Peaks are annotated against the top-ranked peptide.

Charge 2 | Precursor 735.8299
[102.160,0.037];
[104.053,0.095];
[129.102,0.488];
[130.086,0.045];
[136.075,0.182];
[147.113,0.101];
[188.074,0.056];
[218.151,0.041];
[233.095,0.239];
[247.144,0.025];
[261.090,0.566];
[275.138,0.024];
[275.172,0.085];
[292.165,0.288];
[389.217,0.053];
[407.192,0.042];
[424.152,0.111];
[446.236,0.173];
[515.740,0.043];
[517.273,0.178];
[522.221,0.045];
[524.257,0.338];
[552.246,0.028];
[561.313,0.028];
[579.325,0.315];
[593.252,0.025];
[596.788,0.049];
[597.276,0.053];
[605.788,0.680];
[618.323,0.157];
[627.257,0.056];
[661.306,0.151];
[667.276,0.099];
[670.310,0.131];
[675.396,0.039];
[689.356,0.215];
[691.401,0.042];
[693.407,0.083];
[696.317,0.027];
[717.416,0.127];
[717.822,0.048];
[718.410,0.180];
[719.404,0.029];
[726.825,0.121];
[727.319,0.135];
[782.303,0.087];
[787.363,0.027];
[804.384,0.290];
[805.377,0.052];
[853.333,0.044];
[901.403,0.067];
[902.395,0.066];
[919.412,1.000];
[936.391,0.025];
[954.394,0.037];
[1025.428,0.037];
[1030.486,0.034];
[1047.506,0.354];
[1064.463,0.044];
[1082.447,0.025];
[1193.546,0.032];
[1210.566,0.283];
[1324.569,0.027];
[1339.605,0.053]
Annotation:
104.053,immonium M
129.102,y1-H2O
130.086,y1-NH3
136.075,immonium Y
147.113,y1
218.151,y2
233.095,a2
261.090,b2
275.172,y3
292.165,internal YK
389.217,y4
407.192,internal YKD
424.152,b3
446.236,y5
515.740,y11-NH3^2
517.273,y6
522.221,internal YKDD
524.257,y11^2
552.246,b4
596.788,y12-H2O^2
597.276,y12-NH3^2
605.788,y12^2
618.323,y7
627.257,b12^2
661.306,y13-H2O^2
667.276,b5
670.310,y13^2
689.356,y8
726.825,parent-H2O^2
727.319,parent-NH3^2
782.303,b6
787.363,y9-NH3
804.384,y9
853.333,b7
901.403,y10-H2O
902.395,y10-NH3
919.412,y10
936.391,b8-H2O
954.394,b8
1025.428,b9
1030.486,y11-NH3
1047.506,y11
1082.447,b10
1193.546,y12-NH3
1210.566,y12
1339.605,y13
Candidate: MEYKDDATAGNGAK - 99%
Modifications: none | Formula: C60H95N17O24S | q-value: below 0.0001 | Protein match: Phosphoribosylaminoimidazole-succinocarboxamide synthase (purC, B2UP00) | Residues: 23-36 | Protein's organism: Akkermansia muciniphila | Observed mass: 1469.645 Da | Stretches of unproven order: none

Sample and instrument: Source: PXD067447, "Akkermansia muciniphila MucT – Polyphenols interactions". The sample analysed here came from Akkermansia muciniphila ATCC BAA-835. Conditions of this sample: strain: MucT (ATCC BAA-835); material: cells; medium: basal medium; treatment: vehicle control; time: 12 h. Proteins were subjected to digestion with trypsin. MS/MS on Orbitrap Exploris 480, fragmentation by HCD.